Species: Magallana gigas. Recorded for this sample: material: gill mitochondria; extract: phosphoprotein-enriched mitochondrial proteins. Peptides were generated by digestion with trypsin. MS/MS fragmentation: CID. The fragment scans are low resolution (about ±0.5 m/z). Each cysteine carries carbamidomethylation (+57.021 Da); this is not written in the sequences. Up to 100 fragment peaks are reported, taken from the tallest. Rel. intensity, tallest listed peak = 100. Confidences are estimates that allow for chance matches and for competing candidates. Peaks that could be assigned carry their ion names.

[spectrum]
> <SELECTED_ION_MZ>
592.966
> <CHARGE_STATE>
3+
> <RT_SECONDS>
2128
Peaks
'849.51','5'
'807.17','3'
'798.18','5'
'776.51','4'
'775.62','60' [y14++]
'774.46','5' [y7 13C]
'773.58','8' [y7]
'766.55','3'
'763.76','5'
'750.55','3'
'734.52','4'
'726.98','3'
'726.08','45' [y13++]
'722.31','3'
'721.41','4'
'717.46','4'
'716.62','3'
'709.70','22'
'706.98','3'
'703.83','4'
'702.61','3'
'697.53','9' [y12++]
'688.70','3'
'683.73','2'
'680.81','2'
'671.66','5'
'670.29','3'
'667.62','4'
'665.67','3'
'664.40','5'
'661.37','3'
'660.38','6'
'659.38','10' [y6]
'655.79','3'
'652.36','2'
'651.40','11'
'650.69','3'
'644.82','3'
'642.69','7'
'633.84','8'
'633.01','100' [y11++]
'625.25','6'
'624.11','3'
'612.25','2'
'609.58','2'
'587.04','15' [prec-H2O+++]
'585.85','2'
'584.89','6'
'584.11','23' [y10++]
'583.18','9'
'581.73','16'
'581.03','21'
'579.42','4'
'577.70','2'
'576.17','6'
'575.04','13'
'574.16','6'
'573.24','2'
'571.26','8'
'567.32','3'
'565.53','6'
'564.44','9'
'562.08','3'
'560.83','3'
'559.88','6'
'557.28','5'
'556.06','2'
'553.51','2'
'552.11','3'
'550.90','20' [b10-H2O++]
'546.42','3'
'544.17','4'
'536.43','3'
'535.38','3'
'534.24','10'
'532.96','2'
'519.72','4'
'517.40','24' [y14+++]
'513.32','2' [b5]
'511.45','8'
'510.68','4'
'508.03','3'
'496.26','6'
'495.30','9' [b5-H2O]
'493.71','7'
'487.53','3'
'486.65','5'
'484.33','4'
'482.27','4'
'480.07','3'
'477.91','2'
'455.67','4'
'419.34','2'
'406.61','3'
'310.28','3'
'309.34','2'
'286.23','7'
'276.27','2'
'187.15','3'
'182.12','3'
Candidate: QVVGEPEQHNPTNISK
Confidence: 99%
Mods: none
Molecular formula: C75H121N23O27
Share of listed intensity explained: 44%
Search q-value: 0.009
Protein match: RING-type domain-containing protein (A0A8W8L5W8)
Residues: 211-226
Residues the ladder does not order: Q1-V2, E7-H9, P11-K16